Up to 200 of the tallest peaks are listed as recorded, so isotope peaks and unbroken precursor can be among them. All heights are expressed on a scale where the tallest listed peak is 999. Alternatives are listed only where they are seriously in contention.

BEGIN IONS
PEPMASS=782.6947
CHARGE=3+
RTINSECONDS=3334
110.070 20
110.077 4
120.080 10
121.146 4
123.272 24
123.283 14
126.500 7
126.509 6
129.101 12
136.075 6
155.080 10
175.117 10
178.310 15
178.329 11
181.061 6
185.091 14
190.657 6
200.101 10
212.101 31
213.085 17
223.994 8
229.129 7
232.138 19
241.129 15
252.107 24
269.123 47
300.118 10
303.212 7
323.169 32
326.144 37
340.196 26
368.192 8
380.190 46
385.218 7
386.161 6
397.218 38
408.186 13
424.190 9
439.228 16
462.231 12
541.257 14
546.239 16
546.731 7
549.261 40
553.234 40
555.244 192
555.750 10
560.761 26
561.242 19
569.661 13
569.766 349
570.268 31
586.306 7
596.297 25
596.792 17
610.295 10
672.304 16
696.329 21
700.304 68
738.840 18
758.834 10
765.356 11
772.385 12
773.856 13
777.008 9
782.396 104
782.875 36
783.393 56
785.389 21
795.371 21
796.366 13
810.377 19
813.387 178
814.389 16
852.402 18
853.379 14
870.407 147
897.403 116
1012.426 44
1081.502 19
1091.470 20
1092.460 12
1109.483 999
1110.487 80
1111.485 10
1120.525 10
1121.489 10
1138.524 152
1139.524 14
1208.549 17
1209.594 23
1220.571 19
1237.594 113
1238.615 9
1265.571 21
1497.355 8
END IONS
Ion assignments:
| m/z | ion |
|---|---|
| 175.117 | y1 +R |
| 232.138 | y2 +G |
| 462.231 | y4 +TE |
| 549.261 | y5 +S |
| 696.329 | y6 +F |
| 810.377 | y7 +N |
| 897.403 | y8 +S |
| 1012.426 | y9 +D |
| 1109.483 | y10 +P |
| 555.244 | y10²⁺ |
| 1208.549 | y11 +V |
| 1265.571 | y12 +G |
| 738.840 | y14²⁺ +PN |
| 252.107 | b2 +HN |
| 424.190 | b4 +TA |
| 553.234 | b5 +E |
| 700.304 | b6 +F |
| 813.387 | b7 +L |
| 870.407 | b8 +G |
| 1081.502 | b10 +PN |
| 541.257 | b10²⁺ |
| 1138.524 | b11 +G |
| 569.766 | b11²⁺ |
| 1237.594 | b12 +V |
| 1091.470 | y10-H2O |
| 1092.460 | y10-NH3 |
| 546.239 | y10-H2O²⁺ |
| 546.731 | y10-NH3²⁺ |
| 758.834 | y15-NH3²⁺ |
| 795.371 | b7-H2O |
| 852.402 | b8-H2O |
| 853.379 | b8-NH3 |
| 1121.489 | b11-NH3 |
| 560.761 | b11-H2O²⁺ |
| 1220.571 | b12-NH3 |
| 610.295 | b12-H2O²⁺ |
| 672.304 | a6 |
| 785.389 | a7 |
| 1209.594 | a12 |
| 155.080 | GP internal |
| 185.091 | PD-CO internal |
| 212.101 | PN internal |
| 213.085 | PD internal |
| 269.123 | GPN internal |
| 300.118 | PDS internal |
| 326.144 | GPNG internal |
| 368.192 | PNGV internal |
| 110.070 | immonium H |
| 120.080 | immonium F |
| 555.750 | y10²⁺ M+1 |
| 570.268 | b11²⁺ M+1 |
| 814.389 | b7 M+1 |
| 1110.487 | y10 M+1 |
| 1111.485 | y10 M+2 |
| 1139.524 | b11 M+1 |
Top hit: HNTAEFLGPNGVPDSNFSTEGR
Chance of being right: 0.99
Elemental formula: C100H148N30O36
Mass error: -2.1 ppm
Bond coverage: 17 of 21
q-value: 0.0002
Residues whose order the peaks leave open: H1-N2, T3-A4, P9-N10, T19-E20

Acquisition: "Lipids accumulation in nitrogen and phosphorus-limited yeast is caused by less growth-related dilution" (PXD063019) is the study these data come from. The study covers Yarrowia lipolytica and Rhodotorula toruloides. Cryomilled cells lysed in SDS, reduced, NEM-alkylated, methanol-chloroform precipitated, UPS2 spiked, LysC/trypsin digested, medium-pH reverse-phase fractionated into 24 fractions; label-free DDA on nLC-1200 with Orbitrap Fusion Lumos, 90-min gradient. Peptides were produced with trypsin as the protease. Fragmented by HCD.